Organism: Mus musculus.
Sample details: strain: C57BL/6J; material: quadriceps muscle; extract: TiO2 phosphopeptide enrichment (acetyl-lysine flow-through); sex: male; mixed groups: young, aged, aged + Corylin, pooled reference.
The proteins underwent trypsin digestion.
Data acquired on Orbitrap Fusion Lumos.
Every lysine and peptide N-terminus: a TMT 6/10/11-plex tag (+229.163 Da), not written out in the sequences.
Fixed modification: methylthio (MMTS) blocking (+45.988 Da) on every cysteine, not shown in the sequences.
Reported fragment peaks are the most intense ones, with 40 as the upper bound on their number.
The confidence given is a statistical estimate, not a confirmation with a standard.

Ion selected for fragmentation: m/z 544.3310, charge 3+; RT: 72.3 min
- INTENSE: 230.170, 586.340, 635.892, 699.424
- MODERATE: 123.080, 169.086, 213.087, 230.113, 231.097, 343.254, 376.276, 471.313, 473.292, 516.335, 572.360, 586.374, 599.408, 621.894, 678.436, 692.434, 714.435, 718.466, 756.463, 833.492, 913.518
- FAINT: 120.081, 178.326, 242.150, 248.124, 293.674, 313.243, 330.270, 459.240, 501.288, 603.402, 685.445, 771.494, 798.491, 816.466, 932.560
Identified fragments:
| m/z | ion |
|---|---|
| 248.12 | y2 |
| 718.47 | y4 |
| 833.49 | y5 |
| 932.56 | y6 |
| 343.25 | b1 |
| 471.31 | b2 |
| 586.34 | b3 |
| 699.42 | b4 |
| 798.49 | b5 |
| 913.52 | b6 |
| 635.89 | b7++ |
| 692.43 | b8++ |
| 756.46 | b9++ |
| 230.11 | y2-H2O |
| 231.10 | y2-NH3 |
| 816.47 | y5-NH3 |
| 242.15 | int(LQ) |
| 473.29 | int(DK) |
| 572.36 | int(VDK) |
| 586.37 | int(DKL) |
| 599.41 | int(KLQ) |
| 685.45 | int(LVDK) |
| 714.44 | int(DKLQ) |
| 230.17 | intact tag |
Top candidate: LQDLVDKLQT (99%)
Mods: only the fixed ones; Elemental formula: C67[13C]8H129N15[15N]2O22; Precursor mass error: +0.3 ppm; Bonds covered: 9 of 9; Organism: Mus musculus; Observed mass: 1629.971 Da; Termini: one end was not made by the enzyme